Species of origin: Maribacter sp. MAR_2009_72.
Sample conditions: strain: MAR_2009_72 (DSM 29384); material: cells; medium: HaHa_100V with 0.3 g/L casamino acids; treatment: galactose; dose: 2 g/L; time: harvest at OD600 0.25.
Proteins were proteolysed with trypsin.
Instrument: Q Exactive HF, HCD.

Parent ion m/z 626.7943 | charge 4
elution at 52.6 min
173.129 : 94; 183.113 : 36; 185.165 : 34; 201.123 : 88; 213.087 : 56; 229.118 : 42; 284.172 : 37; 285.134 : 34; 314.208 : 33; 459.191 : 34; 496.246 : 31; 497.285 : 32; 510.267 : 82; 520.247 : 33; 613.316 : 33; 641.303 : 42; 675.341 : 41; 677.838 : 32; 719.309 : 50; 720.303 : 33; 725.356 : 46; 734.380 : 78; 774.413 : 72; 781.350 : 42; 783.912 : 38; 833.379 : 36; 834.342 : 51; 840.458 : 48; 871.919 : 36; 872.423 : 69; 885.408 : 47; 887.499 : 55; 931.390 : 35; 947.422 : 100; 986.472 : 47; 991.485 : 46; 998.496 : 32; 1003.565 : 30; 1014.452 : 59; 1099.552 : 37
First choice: LDFDRDANPDVM(ox)LNFNTPEHK
Confidence in the match: 99%
Could also be: none
Share of listed intensity explained: 34%
Backbone bonds with an ion: 10 of 20
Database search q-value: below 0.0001
Residues the ladder does not order: L1-D2, F3-D6, P9-M12, N16-T17, P18-E19, H20-K21
Labelled peaks: y2 = 284.172; y4 = 510.267; y6 = 725.356; y7 = 872.423; y8 = 986.472; y9 = 1099.552; y15++ = 871.919; b2 = 229.118; b7 = 833.379; b8 = 947.422; a2 = 201.123; internal PDVM(ox) = 459.191